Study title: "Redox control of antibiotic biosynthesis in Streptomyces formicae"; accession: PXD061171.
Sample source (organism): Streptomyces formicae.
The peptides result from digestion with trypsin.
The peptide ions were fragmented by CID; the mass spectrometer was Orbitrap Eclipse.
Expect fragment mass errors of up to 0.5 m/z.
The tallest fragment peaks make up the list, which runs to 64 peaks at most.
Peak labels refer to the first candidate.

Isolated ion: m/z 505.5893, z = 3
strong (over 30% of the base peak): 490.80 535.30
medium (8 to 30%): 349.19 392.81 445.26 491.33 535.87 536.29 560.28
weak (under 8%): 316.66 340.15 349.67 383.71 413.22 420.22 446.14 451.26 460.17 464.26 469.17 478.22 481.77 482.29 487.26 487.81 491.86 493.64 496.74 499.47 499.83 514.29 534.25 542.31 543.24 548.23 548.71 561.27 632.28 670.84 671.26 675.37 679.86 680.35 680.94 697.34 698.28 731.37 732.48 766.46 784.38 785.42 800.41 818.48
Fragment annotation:
- 490.80: y10++
- 535.30: b2
- 392.81: y8++
- 560.28: y6
- 535.87: b7++
- 445.26: y5
- 349.19: y7++
- 731.37: b4
- 548.23: y11++
- 420.22: b1
- 784.38: y8
- 478.22: b6++
- 680.35: y7-NH3
- 818.48: b5
- 632.28: b3
- 697.34: y7
- 561.27: y6 M+1
- 800.41: b5-H2O
- 785.42: y8 M+1
- 732.48: b4 M+1
- 446.14: y5 M+1
- 698.28: y7 M+1
Ranked matches: {"[TMTpro]-DDPVSHDGAAAR": "secure, 99%"}
Modifications: a TMTpro tag on the N-terminus
Theoretical neutral mass: 1513.7446 Da
Precursor mass error: +1.0 ppm
Explained intensity: 74%
Cleavages seen: 7 of 11
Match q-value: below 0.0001
From protein: Oxidoreductase (KY5_6677, A0A291QJS7)
Precursor neutral mass: 1513.746 Da
Order not fixed by the main ion series: G8-R12